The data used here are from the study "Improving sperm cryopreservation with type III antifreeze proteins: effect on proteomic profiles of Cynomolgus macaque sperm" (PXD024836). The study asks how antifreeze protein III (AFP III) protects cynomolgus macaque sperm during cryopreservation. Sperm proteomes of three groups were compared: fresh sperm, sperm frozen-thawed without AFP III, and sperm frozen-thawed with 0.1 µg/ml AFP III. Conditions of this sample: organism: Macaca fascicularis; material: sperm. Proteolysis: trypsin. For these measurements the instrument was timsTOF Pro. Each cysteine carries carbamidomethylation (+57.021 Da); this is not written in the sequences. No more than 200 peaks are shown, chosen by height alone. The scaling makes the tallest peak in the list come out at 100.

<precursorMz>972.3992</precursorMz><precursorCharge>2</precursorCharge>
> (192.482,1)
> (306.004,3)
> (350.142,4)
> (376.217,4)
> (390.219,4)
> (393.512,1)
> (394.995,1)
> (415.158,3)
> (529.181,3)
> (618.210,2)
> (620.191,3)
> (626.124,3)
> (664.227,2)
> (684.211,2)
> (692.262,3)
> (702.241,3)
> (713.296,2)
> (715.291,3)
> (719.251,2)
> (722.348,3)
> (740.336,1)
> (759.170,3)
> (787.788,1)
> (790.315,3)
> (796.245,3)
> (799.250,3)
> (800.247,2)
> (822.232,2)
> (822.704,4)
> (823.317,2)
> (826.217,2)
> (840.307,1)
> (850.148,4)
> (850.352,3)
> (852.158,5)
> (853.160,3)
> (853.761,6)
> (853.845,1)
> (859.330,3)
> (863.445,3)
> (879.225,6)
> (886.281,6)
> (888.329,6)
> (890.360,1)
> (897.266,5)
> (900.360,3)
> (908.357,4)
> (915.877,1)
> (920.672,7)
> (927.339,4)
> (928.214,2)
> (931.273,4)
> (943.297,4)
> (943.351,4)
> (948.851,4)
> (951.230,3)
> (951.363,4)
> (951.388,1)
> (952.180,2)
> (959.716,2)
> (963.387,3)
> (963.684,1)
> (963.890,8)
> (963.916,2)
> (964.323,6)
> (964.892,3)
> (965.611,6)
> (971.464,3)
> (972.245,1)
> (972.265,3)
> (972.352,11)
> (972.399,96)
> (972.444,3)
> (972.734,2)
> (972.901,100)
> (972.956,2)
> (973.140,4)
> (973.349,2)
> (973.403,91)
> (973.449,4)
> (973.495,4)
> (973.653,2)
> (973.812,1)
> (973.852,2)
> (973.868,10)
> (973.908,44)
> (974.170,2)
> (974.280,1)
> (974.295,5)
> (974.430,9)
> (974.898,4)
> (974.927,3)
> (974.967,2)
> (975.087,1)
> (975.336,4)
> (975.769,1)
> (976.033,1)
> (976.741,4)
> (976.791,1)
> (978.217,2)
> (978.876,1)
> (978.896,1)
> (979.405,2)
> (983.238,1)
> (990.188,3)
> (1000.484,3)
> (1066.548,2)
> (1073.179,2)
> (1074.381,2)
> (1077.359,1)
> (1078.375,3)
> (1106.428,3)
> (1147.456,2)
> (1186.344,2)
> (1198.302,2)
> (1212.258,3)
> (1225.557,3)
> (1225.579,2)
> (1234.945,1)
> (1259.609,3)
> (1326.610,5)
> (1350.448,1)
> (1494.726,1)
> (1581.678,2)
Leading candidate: no confident match
Precursor neutral mass: 1942.784 Da